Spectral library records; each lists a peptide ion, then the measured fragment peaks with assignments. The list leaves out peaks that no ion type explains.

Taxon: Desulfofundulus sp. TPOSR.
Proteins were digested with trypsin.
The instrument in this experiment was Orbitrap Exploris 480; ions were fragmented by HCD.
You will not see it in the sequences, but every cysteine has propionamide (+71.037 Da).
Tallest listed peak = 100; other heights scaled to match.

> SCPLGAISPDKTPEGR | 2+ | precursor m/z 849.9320
1438.784|33 "y14+ iso1"
1437.772|28 "y14+"
1227.645|35 "y12+"
1099.578|29 "y10+"
986.491|54 "y9+"
899.462|30 "y8+"
841.426|10 "precursor-NH3++"
719.894|100 "y14++ iso1"
719.395|95 "y14++"
687.377|13 "y6+"
614.320|12 "y12++"
262.087|16 "b2+"
234.093|21 "a2+"
232.141|12 "y2+"
175.120|14 "y1+"
Estimated confidence: 99%

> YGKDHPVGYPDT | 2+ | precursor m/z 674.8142
1017.487|100 "b9+"
1000.453|7 "y9+"
999.482|11 "b9-H2O+"
989.490|26 "a9+"
854.416|18 "b8+"
797.397|20 "b7+"
748.351|9 "y7+"
665.810|9 "precursor-H2O++"
615.287|18 "b11++"
601.276|25 "b5+"
509.248|18 "b9++"
417.214|11 "int(PVGY)"
332.146|87 "y3+"
314.138|23 "y3-H2O+"
235.092|7 "y2+"
213.088|57 "int(PD)"
185.094|9 "int(PD-CO)"
136.076|19 "imm. Y"
120.066|6 "y1+"
Estimated confidence: 99%

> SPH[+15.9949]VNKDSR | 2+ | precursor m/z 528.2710
871.439|16 "y7+"
854.414|30 "y7-NH3+"
794.384|27 "b7+"
776.371|14 "b7-H2O+"
718.383|16 "y6+"
707.349|5 "int(PH[+15.9949]VNKD)"
619.318|22 "y5+"
551.253|9 "b5+"
519.259|13 "precursor-H2O++"
505.273|9 "y4+"
484.751|50 "y8++"
476.236|6 "y8-NH3++"
437.216|8 "b4+"
436.224|9 "y7++"
427.707|6 "y7-NH3++"
409.220|7 "a4+"
377.178|8 "y3+"
338.147|9 "b3+"
262.152|100 "y2+"
185.092|9 "b2+"
175.119|6 "y1+"
157.098|11 "a2+"
110.072|4 "imm. H"
Estimated confidence: 90%